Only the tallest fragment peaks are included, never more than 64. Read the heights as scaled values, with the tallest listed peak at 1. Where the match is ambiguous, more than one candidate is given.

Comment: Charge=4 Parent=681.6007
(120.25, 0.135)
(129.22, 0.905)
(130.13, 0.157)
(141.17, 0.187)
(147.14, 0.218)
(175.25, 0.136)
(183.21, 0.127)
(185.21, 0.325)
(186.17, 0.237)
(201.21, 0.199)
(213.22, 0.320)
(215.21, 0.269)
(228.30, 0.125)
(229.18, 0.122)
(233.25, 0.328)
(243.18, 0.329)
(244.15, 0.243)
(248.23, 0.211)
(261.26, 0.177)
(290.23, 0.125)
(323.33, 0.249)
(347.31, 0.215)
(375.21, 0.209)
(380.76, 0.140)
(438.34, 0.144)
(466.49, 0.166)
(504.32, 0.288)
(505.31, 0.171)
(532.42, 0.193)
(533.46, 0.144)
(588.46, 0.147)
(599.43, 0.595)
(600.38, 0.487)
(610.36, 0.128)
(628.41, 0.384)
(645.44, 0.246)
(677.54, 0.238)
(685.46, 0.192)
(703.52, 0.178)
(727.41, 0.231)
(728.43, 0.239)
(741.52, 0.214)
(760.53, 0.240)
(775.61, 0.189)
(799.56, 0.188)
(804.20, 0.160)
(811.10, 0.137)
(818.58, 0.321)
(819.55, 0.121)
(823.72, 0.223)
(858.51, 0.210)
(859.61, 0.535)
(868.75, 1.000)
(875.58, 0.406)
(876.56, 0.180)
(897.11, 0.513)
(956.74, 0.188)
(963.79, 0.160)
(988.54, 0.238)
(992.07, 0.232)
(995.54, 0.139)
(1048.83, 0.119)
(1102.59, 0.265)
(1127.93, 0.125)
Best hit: KVLESAIANAEHNDGADIDDLK[Carbamidomethyl]VTK
Conf.: fairly high, 85%
Could also be: n/a
Monoisotopic mass: 2722.3774 Da
Matched intensity: 46%
Bond coverage: 16 of 24
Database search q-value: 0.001
Neutral mass: 2722.374 Da
Stretches of unproven order: K1-V2, L3-E4, S5-A6, N9-E11, H12-G15
Explained peaks: b17++ (868.75) | y1-H2O (129.22) | b17-H2O++ (859.61) | y7 (875.58) | b6 (628.41) | y5++ or b3-H2O (323.33) | y5 (645.44) | y6 (760.53) | y8 (988.54) | y18++ (992.07) | y1 (147.14) | y3 (347.31) | b7 (741.52) | y2 (248.23) | y7-NH3 (858.51) | y4 (532.42) | b15++ (775.61) | y17++ (956.74) | y14++ (799.56) | y7 M+1 (876.56) | y7++ (438.34) | y6++ (380.76) | b16++ (811.10) | b6-H2O (610.36) | y21++ (1127.93) | b2 (228.30) | y19++ (1048.83)

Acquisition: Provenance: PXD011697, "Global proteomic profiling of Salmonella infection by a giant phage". Sample conditions: organism: Salmonella enterica serovar Typhimurium; material: cells; medium: M9CA medium with glucose. Digestion enzyme: trypsin. Acquired on Orbitrap Fusion Lumos. Fragment m/z values are accurate only to about 0.5.